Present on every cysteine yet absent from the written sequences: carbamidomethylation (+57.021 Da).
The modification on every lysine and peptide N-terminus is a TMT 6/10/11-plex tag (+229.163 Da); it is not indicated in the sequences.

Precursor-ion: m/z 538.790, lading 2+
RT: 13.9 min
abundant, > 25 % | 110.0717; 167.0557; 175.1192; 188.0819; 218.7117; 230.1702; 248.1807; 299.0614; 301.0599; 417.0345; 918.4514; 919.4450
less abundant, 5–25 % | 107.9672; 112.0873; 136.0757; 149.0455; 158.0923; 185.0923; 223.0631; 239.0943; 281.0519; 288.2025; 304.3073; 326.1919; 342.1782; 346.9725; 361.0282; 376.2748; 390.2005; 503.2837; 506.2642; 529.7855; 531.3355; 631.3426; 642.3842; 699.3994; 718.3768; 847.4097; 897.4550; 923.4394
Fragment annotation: y1 +R = 175.1192 | b1 +C = 390.2005 | b2 +L = 503.2837 | b3 +Q = 631.3426 | b4 +S = 718.3768 | y1-NH3 = 158.0923 | y3-NH3 = 342.1782 | precursor-H2O 2+ = 529.7855 | immonium R-NH3 = 112.0873 | intact tag = 230.1702
Matches:
1. CLQSPSR, 0.98
Modified residues: only the fixed ones; Elemental formula: C41[13C]4H78N13[15N]O14S; Calculated mass: 1075.5647 Da; Intensity explained: 27%; Bonds covered: 5 of 6; Observed mass: 1075.565 Da; Residues the ladder does not order: P5-S6

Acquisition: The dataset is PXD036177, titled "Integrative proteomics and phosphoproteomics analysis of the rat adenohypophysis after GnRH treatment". Derived from Rattus norvegicus. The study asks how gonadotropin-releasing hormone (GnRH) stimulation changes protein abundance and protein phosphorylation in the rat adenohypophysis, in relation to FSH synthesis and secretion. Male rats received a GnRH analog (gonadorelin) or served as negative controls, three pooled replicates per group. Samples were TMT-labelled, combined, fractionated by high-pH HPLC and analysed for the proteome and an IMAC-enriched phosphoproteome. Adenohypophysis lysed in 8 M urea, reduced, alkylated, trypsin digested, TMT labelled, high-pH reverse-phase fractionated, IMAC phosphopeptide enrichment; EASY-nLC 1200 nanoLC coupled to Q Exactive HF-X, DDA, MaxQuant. Conditions of this sample: material: adenohypophysis; multiplexed conditions: negative control and GnRH (gonadorelin) treated. Proteins were cut into peptides with trypsin. Method used for fragmentation: HCD.